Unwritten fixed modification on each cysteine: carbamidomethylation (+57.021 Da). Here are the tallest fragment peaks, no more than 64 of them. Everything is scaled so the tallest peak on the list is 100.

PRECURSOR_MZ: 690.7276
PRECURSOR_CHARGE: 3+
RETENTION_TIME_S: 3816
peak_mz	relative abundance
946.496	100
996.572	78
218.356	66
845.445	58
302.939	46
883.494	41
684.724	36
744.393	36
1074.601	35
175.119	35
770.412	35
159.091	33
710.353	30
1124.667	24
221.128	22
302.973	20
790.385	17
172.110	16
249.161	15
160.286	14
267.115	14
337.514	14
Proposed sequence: AATRLQELLKTTQEQLAR, fairly confident
Calculated mass: 2069.1593 Da
Precursor mass error: +0.8 ppm
Explained intensity: 61%
Protein: Ribosome-binding protein 1 (RRBP1, Q9P2E9)
Measured neutral mass: 2069.161 Da
Stretches of unproven order: A1-E7, Q13-A17
Assigned peaks:
946.50,y8
996.57,b9
845.45,y7
883.49,b8
684.72,parent-H2O(3+)
744.39,y6
1074.60,y9
175.12,y1
770.41,b7
1124.67,b10

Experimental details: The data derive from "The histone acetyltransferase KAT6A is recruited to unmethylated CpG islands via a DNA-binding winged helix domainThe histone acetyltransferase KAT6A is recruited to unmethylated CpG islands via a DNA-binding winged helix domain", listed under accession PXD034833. Material from Homo sapiens was analysed. Sample conditions: strain: HEK293; material: cells; extract: FLAG immunoprecipitation. The protease used was trypsin. Setup: Q Exactive HF, HCD.